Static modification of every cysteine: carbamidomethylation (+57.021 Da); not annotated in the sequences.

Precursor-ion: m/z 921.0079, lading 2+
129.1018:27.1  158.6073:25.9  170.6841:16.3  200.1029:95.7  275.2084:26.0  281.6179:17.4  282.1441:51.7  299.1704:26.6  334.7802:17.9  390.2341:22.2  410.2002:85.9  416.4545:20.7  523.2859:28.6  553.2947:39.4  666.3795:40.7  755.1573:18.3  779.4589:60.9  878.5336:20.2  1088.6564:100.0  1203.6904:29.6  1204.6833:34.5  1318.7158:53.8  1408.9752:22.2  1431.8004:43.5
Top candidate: [Gln->pyro-Glu]-QVAQLDDPLVLLYDKK (99%)
Mods: cyclisation to pyroglutamate on the N-terminus | Theoretical neutral mass: 1839.9982 Da | Intensity explained: 85% | Backbone bonds with an ion: 11 of 15 | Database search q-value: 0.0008 | Species: Alcaligenes xylosoxydans
Matched peaks: 275.2084 -> y2 | 390.2341 -> y3 | 553.2947 -> y4 | 666.3795 -> y5 | 779.4589 -> y6 | 878.5336 -> y7 | 1088.6564 -> y9 | 1203.6904 -> y10 | 1318.7158 -> y11 | 1431.8004 -> y12 | 282.1441 -> b3 | 410.2002 -> b4 | 523.2859 -> b5 | 129.1018 -> y1-H2O | 200.1029 -> int AQ | 299.1704 -> int VAQ | 1204.6833 -> y10 M+1

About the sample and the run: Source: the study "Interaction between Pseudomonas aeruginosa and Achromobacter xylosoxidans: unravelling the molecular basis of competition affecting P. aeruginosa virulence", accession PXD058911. Species in the dataset: Pseudomonas aeruginosa and Achromobacter xylosoxidans. For digestion, trypsin was used. The instrument used was Q Exactive HF.